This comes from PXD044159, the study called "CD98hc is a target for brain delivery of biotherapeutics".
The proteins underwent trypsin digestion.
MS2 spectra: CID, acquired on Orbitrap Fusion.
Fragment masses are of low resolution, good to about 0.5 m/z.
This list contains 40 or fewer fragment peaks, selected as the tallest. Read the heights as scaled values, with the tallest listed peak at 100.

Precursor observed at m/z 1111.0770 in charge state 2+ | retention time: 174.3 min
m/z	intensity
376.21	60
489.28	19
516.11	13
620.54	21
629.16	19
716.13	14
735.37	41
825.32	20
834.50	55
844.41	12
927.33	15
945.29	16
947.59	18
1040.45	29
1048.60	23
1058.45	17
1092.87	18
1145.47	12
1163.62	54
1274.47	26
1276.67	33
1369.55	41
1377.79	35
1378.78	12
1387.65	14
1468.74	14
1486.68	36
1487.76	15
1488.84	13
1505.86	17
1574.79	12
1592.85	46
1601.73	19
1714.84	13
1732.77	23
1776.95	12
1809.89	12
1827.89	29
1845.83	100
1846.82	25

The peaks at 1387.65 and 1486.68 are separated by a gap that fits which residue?
The two peaks differ by 99.03; this matches valine (V), residue mass 99.07.

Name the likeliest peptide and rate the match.
  DAEEAISQTIDTIVDMIK[+229.1629], 99%

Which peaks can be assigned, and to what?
{"1845.83": "b(17)", "376.21": "y(1)", "834.50": "y(5)", "1163.62": "y(8)", "1592.85": "y(12)", "1369.55": "b(13)-18", "735.37": "y(4)", "1486.68": "b(14)", "1377.79": "y(10)", "1276.67": "y(9)", "1040.45": "b(10)-18", "1827.89": "b(17)-18", "1274.47": "b(12)", "1846.82": "b(17) isotope", "1732.77": "b(16)", "1048.60": "y(7)", "620.54": "y(3)", "1601.73": "b(15)", "489.28": "y(2)", "629.16": "b(6)", "947.59": "y(6)", "1058.45": "b(10)", "1505.86": "y(11)", "945.29": "b(9)", "927.33": "b(9)-18", "1387.65": "b(13)", "716.13": "b(7)", "1468.74": "b(14)-18", "516.11": "b(5)", "1714.84": "b(16)-18", "844.41": "b(8)", "1378.78": "y(10) isotope", "1574.79": "y(12)-18", "1776.95": "y(14)"}

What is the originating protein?
Collagen alpha-1(VI) chain (COL6A1, P12109), residues 223 to 240.